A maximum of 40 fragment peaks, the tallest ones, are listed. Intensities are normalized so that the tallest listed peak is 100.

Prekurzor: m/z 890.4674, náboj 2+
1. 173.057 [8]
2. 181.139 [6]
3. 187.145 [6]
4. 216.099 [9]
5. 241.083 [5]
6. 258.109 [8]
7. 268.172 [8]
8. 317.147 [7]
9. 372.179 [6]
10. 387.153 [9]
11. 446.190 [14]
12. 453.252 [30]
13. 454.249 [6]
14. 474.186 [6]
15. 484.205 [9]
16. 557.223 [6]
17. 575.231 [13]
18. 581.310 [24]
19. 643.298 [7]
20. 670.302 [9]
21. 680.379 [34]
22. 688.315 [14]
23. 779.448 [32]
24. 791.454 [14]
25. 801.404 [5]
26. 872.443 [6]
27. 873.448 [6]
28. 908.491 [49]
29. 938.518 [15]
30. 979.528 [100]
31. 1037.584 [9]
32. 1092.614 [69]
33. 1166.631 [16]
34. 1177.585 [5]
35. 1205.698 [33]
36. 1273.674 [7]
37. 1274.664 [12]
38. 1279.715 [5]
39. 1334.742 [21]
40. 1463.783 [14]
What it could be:
* TSQEELLAEVVQGQSR[+6.0201], probability 0.99
Modifications: a heavy SILAC label on R16
Precursor mass error: +5.4 ppm
Protein match: Zinc finger CCCH domain-containing protein 14 (ZC3H14, Q6PJT7)
Protein's organism: Homo sapiens
Measured neutral mass: 1778.920 Da
Peak labels:
1. 173.057 [8] "?"
2. 181.139 [6] "y1"
3. 187.145 [6] "?"
4. 216.099 [9] "int(SQ)"
5. 241.083 [5] "?"
6. 258.109 [8] "int(QE)"
7. 268.172 [8] "y2"
8. 317.147 [7] "b3"
9. 372.179 [6] "int(EEL)"
10. 387.153 [9] "int(QEE)"
11. 446.190 [14] "b4"
12. 453.252 [30] "y4"
13. 454.249 [6] "?"
14. 474.186 [6] "int(SQEE)"
15. 484.205 [9] "?"
16. 557.223 [6] "b5-H2O"
17. 575.231 [13] "b5"
18. 581.310 [24] "y5"
19. 643.298 [7] "?"
20. 670.302 [9] "b6-H2O"
21. 680.379 [34] "y6"
22. 688.315 [14] "b6"
23. 779.448 [32] "y7"
24. 791.454 [14] "?"
25. 801.404 [5] "b7"
26. 872.443 [6] "b8"
27. 873.448 [6] "b8 iso1"
28. 908.491 [49] "y8"
29. 938.518 [15] "?"
30. 979.528 [100] "y9"
31. 1037.584 [9] "?"
32. 1092.614 [69] "y10"
33. 1166.631 [16] "?"
34. 1177.585 [5] "?"
35. 1205.698 [33] "y11"
36. 1273.674 [7] "?"
37. 1274.664 [12] "?"
38. 1279.715 [5] "?"
39. 1334.742 [21] "y12"
40. 1463.783 [14] "y13"

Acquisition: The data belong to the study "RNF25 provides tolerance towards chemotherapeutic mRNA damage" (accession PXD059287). The sample comes from Homo sapiens. Enzyme: trypsin. The instrument was Q Exactive Plus, and the fragmentation method was HCD.